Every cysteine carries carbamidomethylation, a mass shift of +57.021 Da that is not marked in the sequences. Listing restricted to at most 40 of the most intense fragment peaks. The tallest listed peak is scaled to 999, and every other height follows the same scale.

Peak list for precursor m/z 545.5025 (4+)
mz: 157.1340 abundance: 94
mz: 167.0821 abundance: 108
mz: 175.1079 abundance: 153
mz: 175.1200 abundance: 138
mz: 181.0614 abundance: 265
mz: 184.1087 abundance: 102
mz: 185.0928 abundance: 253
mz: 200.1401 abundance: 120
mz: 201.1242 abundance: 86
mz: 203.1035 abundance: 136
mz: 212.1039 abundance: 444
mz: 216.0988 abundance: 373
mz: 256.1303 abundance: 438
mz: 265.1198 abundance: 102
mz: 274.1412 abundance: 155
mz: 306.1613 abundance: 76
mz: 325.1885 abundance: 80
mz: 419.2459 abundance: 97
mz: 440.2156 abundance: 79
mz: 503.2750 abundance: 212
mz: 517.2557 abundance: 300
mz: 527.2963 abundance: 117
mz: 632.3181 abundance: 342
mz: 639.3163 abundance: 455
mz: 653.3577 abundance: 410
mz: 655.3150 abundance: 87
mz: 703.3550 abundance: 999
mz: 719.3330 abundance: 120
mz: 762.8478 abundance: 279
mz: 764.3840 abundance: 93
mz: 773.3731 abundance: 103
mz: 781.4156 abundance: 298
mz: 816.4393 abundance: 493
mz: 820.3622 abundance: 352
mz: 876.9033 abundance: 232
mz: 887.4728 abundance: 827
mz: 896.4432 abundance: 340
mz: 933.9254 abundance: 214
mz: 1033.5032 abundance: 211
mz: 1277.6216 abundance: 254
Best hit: SQPNLDSCPFHDQPHLMR
Posterior probability: 99%
Molecular formula: C92H139N29O29S2
Intensity explained: 49%
Bond coverage: 14 of 17
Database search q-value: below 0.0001
Protein match: Cystatin-C-like (LOC113937592, A0A6J2C4F2)
Fragment annotation: y1 = 175.1200, PN-CO internal = 184.1087, PN internal = 212.1039, b2 = 216.0988, y2 = 306.1613, PNL internal = 325.1885, y3 = 419.2459, y7-NH3(2+) = 440.2156, y8(2+) = 517.2557, y10(2+) = 639.3163, y5 = 653.3577, y11(2+) = 719.3330, y12(2+) = 762.8478, y6-NH3 = 764.3840, y6 = 781.4156, y13(2+) = 820.3622, y14(2+) = 876.9033, y7 = 896.4432, y15(2+) = 933.9254, y8 = 1033.5032, y10 = 1277.6216

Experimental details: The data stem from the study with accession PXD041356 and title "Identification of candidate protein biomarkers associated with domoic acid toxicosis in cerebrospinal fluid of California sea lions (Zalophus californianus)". Sample organism: Zalophus californianus. The sample: material: cerebrospinal fluid; setting: stranded animals in rehabilitation, collected post-mortem. The protease here was trypsin. Instrument = Orbitrap Fusion Lumos.